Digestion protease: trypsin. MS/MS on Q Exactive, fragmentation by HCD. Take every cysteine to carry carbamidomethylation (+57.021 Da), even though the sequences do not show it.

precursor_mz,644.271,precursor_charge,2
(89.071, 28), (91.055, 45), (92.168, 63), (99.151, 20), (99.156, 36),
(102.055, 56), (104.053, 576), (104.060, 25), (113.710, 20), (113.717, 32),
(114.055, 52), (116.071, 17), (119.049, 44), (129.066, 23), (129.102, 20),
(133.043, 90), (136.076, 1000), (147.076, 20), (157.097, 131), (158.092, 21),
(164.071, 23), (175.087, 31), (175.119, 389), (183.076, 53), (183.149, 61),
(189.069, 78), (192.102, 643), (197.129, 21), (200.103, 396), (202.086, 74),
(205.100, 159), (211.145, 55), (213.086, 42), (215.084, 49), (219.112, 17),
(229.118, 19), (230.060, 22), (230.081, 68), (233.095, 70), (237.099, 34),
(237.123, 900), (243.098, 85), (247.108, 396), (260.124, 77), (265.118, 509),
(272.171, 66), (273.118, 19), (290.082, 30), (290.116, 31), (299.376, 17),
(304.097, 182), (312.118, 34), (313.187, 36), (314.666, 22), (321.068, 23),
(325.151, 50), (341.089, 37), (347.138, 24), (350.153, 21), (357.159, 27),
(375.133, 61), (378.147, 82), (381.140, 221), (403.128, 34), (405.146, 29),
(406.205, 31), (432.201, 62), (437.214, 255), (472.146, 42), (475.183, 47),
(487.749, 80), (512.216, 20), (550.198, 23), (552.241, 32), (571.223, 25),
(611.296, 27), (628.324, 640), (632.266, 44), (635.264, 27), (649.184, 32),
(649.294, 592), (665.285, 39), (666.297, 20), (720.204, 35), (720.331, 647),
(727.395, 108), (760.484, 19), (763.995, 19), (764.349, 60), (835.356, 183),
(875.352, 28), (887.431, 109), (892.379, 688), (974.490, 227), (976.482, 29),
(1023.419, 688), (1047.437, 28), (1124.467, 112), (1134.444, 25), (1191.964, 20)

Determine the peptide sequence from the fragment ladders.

The neutral mass is 1286.527 Da for the 2+ precursor at m/z 644.271.

y series | from C-terminus | start H2O + H+ (19.018):
y1 175.119: +156.101 = R
y3 437.214: +262.095 = a gap, perhaps D + F, or M + M
y4 552.241: +115.027 = D
y5 649.294: +97.053 = P
y6 720.331: +71.037 = A
y7 835.356: +115.025 = D
y8 892.379: +57.023 = G
y9 1023.419: +131.040 = M
y10 1124.467: +101.048 = T
Interval from the last y ion to the full peptide (MH+): 163.07 = Y

These steps get as far as YTMGDAPD<gap 262.095>R, leaving the gaps open.

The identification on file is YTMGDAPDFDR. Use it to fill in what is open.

Gap 262.095 -> FD (262.095)
The whole peptide comes to 1286.524 Da, against 1286.527 measured.

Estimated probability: 99%
What each peak is: 104.05 M immonium, 136.08 Y immonium, 158.09 y1-NH3, 175.12 y1, 189.07 int. MG, 205.10 int. TM-CO, 213.09 int. PD, 215.08 int. TM-H2O, 233.10 int. TM, 237.12 a2, 247.11 b2-H2O, 265.12 b2, 273.12 y2-NH3, 290.12 int. TMG, 304.10 int. MGD, 325.15 y5++, 375.13 int. MGDA, 378.15 b3-H2O, 405.15 int. TMGD, 437.21 y3, 475.18 int. PDFD, 512.22 y9++, 550.20 b5-H2O, 552.24 y4, 632.27 y5-NH3, 635.26 prec-H2O++, 649.29 y5, 720.33 y6, 835.36 y7, 875.35 y8-NH3, 892.38 y8, 1023.42 y9, 1124.47 y10